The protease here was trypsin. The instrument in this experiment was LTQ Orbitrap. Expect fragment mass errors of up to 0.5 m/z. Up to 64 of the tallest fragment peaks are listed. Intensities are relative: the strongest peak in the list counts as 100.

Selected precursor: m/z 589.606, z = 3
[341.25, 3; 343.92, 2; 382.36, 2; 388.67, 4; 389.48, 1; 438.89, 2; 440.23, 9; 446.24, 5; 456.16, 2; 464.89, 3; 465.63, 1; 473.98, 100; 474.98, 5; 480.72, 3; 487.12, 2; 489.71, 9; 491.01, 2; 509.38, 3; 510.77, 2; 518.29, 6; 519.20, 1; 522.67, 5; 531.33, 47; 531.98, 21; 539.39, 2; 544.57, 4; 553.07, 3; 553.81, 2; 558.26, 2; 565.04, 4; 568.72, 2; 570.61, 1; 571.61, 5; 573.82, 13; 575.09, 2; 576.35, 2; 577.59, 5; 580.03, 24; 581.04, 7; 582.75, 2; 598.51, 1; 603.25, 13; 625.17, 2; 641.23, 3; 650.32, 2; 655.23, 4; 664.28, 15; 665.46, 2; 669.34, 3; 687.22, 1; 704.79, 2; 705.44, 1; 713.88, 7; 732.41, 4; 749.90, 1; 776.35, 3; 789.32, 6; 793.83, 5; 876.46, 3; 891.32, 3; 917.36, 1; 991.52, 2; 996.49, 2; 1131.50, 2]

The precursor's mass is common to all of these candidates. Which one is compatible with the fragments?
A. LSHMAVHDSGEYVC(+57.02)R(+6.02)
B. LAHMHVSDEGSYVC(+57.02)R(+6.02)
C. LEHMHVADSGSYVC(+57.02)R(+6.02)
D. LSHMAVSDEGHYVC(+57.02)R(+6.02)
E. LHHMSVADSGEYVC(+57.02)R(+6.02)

Option E, LHHMSVADSGEYVC(+57.02)R(+6.02). The number of matched b and y ions is 19 for A, 16 for B, 10 for C, 8 for D and 23 for E.

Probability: 99%
Labelled peaks: y2 at 341.25, b7^2 at 388.67, y7^2 at 438.89, y3 at 440.23, b8^2 at 446.24, b9-H2O^2 at 480.72, b9^2 at 489.71, b10^2 at 518.29, y9^2 at 531.33, b11-H2O^2 at 573.82, b11^2 at 582.75, y4 at 603.25, b12^2 at 664.28, b13^2 at 713.88, y5 at 732.41, b7 at 776.35, y6 at 789.32, b14^2 at 793.83, y7 at 876.46, b8 at 891.32